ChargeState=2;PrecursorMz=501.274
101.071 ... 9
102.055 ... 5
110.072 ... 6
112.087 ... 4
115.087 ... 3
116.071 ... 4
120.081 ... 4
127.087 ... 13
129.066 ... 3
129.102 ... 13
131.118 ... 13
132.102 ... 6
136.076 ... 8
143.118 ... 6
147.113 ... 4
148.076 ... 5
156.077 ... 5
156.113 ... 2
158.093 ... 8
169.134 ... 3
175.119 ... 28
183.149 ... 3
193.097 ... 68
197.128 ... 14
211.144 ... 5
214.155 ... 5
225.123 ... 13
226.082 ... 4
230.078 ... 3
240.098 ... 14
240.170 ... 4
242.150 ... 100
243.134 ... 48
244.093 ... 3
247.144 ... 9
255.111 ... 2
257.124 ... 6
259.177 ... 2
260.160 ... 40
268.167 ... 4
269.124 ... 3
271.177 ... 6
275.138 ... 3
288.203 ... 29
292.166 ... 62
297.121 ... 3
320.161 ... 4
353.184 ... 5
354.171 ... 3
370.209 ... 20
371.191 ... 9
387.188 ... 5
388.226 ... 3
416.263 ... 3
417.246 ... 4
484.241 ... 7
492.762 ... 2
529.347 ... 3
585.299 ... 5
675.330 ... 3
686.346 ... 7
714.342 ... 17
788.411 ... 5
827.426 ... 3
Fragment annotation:
- Imm-E, 102.06
- Imm-R-NH3, 112.09
- y_1-NH3, 158.09
- y_1, 175.12
- y_2-NH3, 271.18
- y_2, 288.20
- y_3, 417.25
- p-NH3++, 492.76
- b_4, 585.30
- y_5, 675.33
- a_5, 686.35
- b_5, 714.34
- y_6, 788.41
- b_6, 827.43
Peptide candidates:
#1 (cam)-RIEEEIR (0.45)
#2 (cam)-RLEEELR (0.20)
#3 (cam)-RLEEEIR (0.20)
Observed mass: 1000.533 Da

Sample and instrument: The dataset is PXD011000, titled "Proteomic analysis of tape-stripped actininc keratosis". Origin (species): Homo sapiens. Tape-stripped stratum corneum; RapiGest extraction with sonication and heating, TCEP reduction, iodoacetamide alkylation, trypsin digestion, Oasis HLB desalting; label-free LC-MS/MS on Q Exactive. Digestion was done with trypsin. How were the spectra acquired? On Q Exactive, using HCD.